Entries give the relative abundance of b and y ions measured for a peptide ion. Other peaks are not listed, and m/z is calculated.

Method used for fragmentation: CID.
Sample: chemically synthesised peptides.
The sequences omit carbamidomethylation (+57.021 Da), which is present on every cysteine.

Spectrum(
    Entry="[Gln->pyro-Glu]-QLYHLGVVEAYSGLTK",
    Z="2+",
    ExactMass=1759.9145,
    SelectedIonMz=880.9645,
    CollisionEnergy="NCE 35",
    mzs=np.array([418.2660, 505.2980, 525.2456, 638.3297, 668.3614, 687.3748, 695.3511, 739.3985, 768.9065, 794.4196, 807.9117, 868.4411, 893.4880, 967.5095, 1022.5306, 1066.5779, 1093.5676, 1123.5994, 1236.6835, 1256.6310, 1343.6631, 1373.7423, 1400.6844, 1513.7686, 1614.8163]),
    intensities=np.array([3, 8, 52, 29, 9, 17, 23, 15, 6, 35, 4, 16, 10, 49, 14, 13, 12, 100, 34, 8, 2, 2, 4, 7, 2]),
    annotation=["y4", "y5", "b4", "b5", "y6", "y13^2+", "b6", "y7", "y14^2+", "b7", "b15^2+", "y8", "b8", "y9", "b9", "y10", "b10", "y11", "y12", "b11", "b12", "y13", "b13", "b14", "b15"]
)

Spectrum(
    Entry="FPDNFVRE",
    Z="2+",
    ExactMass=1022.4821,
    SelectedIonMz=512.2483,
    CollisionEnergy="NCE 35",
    mzs=np.array([245.1284, 304.1616, 360.1554, 403.2299, 438.7218, 474.1983, 550.2984, 621.2667, 664.3413, 720.3351, 779.3682, 876.4363]),
    intensities=np.array([4, 7, 4, 8, 100, 2, 6, 1, 10, 1, 23, 8]),
    annotation=["b2", "y2", "b3", "y3", "b7^2+", "b4", "y4", "b5", "y5", "b6", "y6", "b7"]
)

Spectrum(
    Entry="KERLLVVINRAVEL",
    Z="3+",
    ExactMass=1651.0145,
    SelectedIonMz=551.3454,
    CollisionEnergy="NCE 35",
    mzs=np.array([261.1445, 320.7107, 370.2449, 407.7427, 419.7791, 431.2500, 457.2769, 476.3211, 506.8111, 527.3300, 533.3426, 587.3511, 611.3931, 640.4141, 646.9117, 696.4459, 701.3940, 739.4825, 760.9672, 762.4670, 814.4781, 838.5509, 913.5466]),
    intensities=np.array([3, 2, 12, 4, 26, 3, 2, 19, 1, 1, 8, 3, 8, 4, 13, 55, 21, 11, 100, 28, 20, 6, 7]),
    annotation=["y2", "b5^2+", "b6^2+", "y7^2+", "b7^2+", "y4", "y8^2+", "b8^2+", "y9^2+", "b4", "b9^2+", "y5", "b10^2+", "b5", "b11^2+", "b12^2+", "y6", "b6", "b13^2+", "y13^2+", "y7", "b7", "y8"]
)

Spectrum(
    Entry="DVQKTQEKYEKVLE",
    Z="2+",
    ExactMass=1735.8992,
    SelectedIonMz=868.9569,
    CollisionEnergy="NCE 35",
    mzs=np.array([343.1612, 471.2562, 488.3079, 572.3038, 617.3505, 625.3066, 633.8325, 689.3541, 697.8799, 700.3624, 738.8883, 761.9092, 780.4138, 795.4303, 811.4434, 829.4050, 908.5088, 957.5000, 1037.5514, 1120.5634, 1165.6100, 1249.6060, 1266.6576, 1377.7009, 1394.7526, 1476.7693]),
    intensities=np.array([3, 2, 4, 3, 3, 2, 3, 14, 3, 3, 64, 6, 5, 100, 12, 6, 6, 5, 3, 6, 3, 9, 9, 3, 2, 1]),
    annotation=["b3", "b4", "y4", "b5", "y5", "b10^2+", "y10^2+", "b11^2+", "y11^2+", "b6", "b12^2+", "y12^2+", "y6", "b13^2+", "y13^2+", "b7", "y7", "b8", "y8", "b9", "y9", "b10", "y10", "b11", "y11", "b12"]
)